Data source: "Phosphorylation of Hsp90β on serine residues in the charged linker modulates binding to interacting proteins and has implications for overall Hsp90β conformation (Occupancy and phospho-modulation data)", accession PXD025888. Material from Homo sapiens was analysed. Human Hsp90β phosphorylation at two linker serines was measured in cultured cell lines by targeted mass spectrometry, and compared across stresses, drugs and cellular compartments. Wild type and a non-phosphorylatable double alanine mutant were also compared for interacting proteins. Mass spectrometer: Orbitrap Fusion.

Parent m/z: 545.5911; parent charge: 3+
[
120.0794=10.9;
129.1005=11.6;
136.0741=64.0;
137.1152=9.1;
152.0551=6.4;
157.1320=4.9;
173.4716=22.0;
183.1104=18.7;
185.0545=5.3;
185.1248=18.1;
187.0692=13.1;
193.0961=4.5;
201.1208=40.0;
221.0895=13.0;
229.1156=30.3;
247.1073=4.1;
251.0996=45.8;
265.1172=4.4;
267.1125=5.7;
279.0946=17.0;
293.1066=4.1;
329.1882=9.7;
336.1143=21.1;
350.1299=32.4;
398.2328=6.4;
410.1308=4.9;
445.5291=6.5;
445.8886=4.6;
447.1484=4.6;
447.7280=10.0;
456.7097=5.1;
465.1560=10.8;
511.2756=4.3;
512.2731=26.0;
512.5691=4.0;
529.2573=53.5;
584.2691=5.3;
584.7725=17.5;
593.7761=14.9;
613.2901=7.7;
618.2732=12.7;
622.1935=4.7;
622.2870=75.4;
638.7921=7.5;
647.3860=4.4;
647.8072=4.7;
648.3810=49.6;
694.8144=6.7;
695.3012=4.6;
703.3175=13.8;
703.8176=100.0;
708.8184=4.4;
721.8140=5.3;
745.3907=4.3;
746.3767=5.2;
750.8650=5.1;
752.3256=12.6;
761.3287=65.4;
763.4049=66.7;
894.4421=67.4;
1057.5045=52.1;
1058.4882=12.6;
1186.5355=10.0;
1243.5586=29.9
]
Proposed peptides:
  IDYGEYMDK(+8.01)NNVR(+10.01) (99%)
Modifications: a heavy SILAC label on K9 and a heavy SILAC label on R13 | Formula: C57[13C]12H105N13[15N]6O24S | Calculated mass: 1633.7525 Da | Intensity explained: 82% | Cleavages seen: 11 of 12 | Source protein: Single-stranded DNA-binding protein, mitochondrial (SSBP1, Q04837) | Protein positions: 114-126
Marked peaks: 185.1248 is y1 +R(+10.01), 398.2328 is y3 +NV, 512.2731 is y4 +N, 648.3810 is y5 +K(+8.01), 763.4049 is y6 +D, 894.4421 is y7 +M, 447.7280 is y7++, 1057.5045 is y8 +Y, 529.2573 is y8++, 1186.5355 is y9 +E, 593.7761 is y9++, 1243.5586 is y10 +G, 622.2870 is y10++, 703.8176 is y11++ +Y, 761.3287 is y12++ +D, 229.1156 is b2 +ID, 745.3907 is y6-H2O, 746.3767 is y6-NH3, 584.7725 is y9-H2O++, 694.8144 is y11-H2O++, 695.3012 is y11-NH3++, 752.3256 is y12-H2O++, 201.1208 is a2, 187.0692 is int GE, 193.0961 is int YG-CO, 221.0895 is int YG, 251.0996 is int DY-CO, 265.1172 is int EY-CO, 279.0946 is int DY, 293.1066 is int EY, 336.1143 is int DYG, 350.1299 is int YGE, 410.1308 is int YMD, 465.1560 is int DYGE, 136.0741 is imm. Y